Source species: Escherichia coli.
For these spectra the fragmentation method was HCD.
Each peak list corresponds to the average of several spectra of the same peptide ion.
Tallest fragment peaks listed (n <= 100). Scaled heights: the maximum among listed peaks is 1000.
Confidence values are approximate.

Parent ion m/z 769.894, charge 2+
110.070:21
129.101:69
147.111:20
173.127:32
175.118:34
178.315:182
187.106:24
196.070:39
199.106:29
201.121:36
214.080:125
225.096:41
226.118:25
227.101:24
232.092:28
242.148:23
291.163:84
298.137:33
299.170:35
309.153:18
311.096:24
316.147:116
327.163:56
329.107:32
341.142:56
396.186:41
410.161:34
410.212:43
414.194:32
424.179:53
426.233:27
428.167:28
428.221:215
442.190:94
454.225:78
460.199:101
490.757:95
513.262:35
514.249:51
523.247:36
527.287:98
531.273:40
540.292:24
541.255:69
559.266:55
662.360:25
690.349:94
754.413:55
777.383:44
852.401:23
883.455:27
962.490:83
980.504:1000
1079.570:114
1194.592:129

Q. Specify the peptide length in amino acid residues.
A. 15 residues in total.

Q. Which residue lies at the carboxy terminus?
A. The residue is lysine (K).

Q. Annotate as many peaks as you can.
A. 110.07 imm. H, 129.10 y1-H2O, 147.11 y1, 173.13 internal SL-CO, 187.11 y2-NH3, 199.11 internal PE-CO, 201.12 internal SL, 214.08 b3-H2O, 225.10 internal HS, 227.10 internal PE, 232.09 b3, 291.16 y3, 298.14 internal SLD-H2O, 316.15 internal SLD, 327.16 b4-H2O, 341.14 internal PEN, 410.21 y4-H2O, 428.22 y4, 442.19 b5-H2O, 454.23 internal PENI, 460.20 b5, 490.76 y9²⁺, 527.29 y5, 531.27 a6, 540.29 y10²⁺, 541.26 b6-H2O, 559.27 b6, 690.35 internal PENIVH, 754.41 y7, 883.46 y8, 962.49 y9-H2O, 980.50 y9, 1079.57 y10, 1194.59 y11

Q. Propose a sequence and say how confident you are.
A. GSSLDVPENIVHSGK
Reliability: 99%